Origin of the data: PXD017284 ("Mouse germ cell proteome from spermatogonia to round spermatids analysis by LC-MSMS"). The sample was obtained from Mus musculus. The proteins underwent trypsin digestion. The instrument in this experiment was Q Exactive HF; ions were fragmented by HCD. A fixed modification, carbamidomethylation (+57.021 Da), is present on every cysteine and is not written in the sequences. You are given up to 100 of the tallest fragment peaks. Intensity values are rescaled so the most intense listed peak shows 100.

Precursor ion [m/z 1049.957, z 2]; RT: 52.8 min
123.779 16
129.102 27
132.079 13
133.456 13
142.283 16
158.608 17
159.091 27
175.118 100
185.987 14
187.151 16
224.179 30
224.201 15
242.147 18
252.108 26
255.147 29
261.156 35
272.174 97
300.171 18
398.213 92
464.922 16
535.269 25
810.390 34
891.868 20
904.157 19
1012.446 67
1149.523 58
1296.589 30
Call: WLQDEMFHSDFQHHNK, near certain
Mods: none
Calculated mass: 2097.9115 Da
Explained intensity: 63%
Bond coverage: 8 of 15
From protein: Cytoskeleton-associated protein 5 (Ckap5, A2AGT5)
Position in protein: 1207-1222
Assigned peaks: 261.156 (y2); 398.213 (y3); 535.269 (y4); 810.390 (y6); 1012.446 (y8); 1149.523 (y9); 1296.589 (y10); 300.171 (b2); 129.102 (y1-H2O); 891.868 (y14-NH3++); 272.174 (a2); 252.108 (internal-HN); 159.091 (Imm-W)